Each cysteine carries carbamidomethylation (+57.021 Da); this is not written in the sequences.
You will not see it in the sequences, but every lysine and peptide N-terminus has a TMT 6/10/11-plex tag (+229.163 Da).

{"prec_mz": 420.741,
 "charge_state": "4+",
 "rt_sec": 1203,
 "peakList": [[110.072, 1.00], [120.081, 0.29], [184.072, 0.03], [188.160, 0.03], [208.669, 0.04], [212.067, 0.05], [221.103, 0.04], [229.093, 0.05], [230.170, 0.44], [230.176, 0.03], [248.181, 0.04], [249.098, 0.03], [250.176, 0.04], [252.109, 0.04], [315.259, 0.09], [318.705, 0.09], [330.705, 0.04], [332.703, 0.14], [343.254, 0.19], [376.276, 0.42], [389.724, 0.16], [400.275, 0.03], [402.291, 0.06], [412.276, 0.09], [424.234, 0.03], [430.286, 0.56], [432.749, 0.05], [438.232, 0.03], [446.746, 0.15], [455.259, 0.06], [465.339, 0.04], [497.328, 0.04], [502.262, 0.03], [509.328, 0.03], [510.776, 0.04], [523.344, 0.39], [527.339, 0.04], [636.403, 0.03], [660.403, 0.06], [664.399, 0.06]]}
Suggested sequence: ISPHNNQHFK
Probability correct: 0.99
Formula: C70[13C]8H120N20[15N]2O19 | Theoretical neutral mass: 1678.9309 Da | Protein: Neurofibromin (NF1, P21359) | Residues: 386-395 | Stretches of unproven order: none
Peak labels: 376.276 (y1), 523.344 (y2), 660.403 (y3), 330.705 (y3++), 343.254 (b1), 430.286 (b2), 527.339 (b3), 664.399 (b4), 332.703 (b4++), 389.724 (b5++), 446.746 (b6++), 510.776 (b7++), 412.276 (b2-H2O), 509.328 (b3-H2O), 438.232 (b6-NH3++), 502.262 (b7-NH3++), 315.259 (a1), 402.291 (a2), 636.403 (a4), 229.093 (int. NN), 252.109 (int. HN), 110.072 (imm. H), 120.081 (imm. F), 230.170 (cleaved tag)

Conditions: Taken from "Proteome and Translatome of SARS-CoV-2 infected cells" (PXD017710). The sample material stems from Homo sapiens. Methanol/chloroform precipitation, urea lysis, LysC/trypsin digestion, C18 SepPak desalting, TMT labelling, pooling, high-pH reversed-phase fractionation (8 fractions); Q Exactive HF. Recorded for this sample: run type: fraction series; material: cells; fraction: 8. The peptides come from proteins digested with trypsin. Acquisition: HCD on Q Exactive HF.